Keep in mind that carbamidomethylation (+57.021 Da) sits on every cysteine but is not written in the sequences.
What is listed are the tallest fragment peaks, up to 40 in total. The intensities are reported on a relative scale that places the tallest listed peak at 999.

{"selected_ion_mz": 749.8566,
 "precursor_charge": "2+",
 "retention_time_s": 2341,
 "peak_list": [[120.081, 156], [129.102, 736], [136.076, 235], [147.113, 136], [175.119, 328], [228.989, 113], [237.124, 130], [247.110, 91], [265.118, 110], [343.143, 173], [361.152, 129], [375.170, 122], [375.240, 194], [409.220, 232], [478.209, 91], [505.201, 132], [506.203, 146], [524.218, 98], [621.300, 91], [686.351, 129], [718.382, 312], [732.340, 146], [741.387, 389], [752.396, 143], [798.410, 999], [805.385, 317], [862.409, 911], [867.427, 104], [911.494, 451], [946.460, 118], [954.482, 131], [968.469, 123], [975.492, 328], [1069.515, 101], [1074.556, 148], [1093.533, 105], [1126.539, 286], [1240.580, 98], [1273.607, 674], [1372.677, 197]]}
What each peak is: [(175.119, "y1"), (621.300, "y5"), (805.385, "y7"), (862.409, "y8"), (975.492, "y9"), (361.152, "b4"), (524.218, "b5"), (741.387, "y7-CH4SO"), (798.410, "y8-CH4SO"), (911.494, "y9-CH4SO"), (1074.556, "y10-CH4SO"), (343.143, "b4-H2O"), (506.203, "b5-H2O"), (136.076, "Y immonium")]
Candidates:
1) AGMTYIGPSAEVM[Oxidation]R | probable
Modifications: oxidation on M13 | Matched intensity: 49%

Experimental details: The sample: organism: Metallosphaera javensis; material: whole cells; treatment: none (host monoculture). The digest was prepared with trypsin. Precursors were fragmented using HCD; instrument: Orbitrap Exploris 480.